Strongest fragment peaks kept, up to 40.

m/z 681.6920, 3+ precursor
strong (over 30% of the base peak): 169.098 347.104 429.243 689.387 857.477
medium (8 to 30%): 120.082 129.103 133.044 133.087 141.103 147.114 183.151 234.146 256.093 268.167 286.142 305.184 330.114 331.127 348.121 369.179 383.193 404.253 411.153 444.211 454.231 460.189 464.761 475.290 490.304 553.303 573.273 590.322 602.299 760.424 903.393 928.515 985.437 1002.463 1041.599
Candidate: AN[Deamidated]C[Carbamidomethyl]IITNDVLAPAVDAVASK
Confidence in the match: 0.99
PTMs: deamidation on N2 and carbamidomethylation on C3; Monoisotopic mass: 2042.0354 Da; Cleavages seen: 15 of 19; From protein: Acyl-coenzyme A synthetase ACSM3, mitochondrial (ACSM3, Q53FZ2); Position in protein: 168-187; Taxon: Homo sapiens; Stretches of unproven order: A1-C3, T6-D8
What each peak is: 129.103 -> y1-H2O, 133.044 -> imm C(cam), 141.103 -> internal-AP-CO, 147.114 -> y1, 169.098 -> internal-AP, 234.146 -> y2, 268.167 -> internal-PAV, 286.142 -> internal-AVD, 305.184 -> y3, 331.127 -> internal-TND, 347.104 -> b3, 383.193 -> internal-PAVD, 404.253 -> y4, 429.243 -> y9^2+, 444.211 -> internal-ITND, 454.231 -> internal-PAVDA, 460.189 -> b4, 464.761 -> y10^2+, 475.290 -> y5, 553.303 -> internal-PAVDAV, 573.273 -> b5, 590.322 -> y6, 689.387 -> y7, 760.424 -> y8, 857.477 -> y9, 903.393 -> b8, 928.515 -> y10, 985.437 -> b9-NH3, 1002.463 -> b9, 1041.599 -> y11

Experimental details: The analysed material came from Homo sapiens. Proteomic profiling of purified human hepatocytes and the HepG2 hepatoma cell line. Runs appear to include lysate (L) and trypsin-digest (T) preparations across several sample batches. Experimental condition: method: Q Exactive, LC-MS/MS. The enzyme used for digestion was trypsin. Ions fragmented via HCD.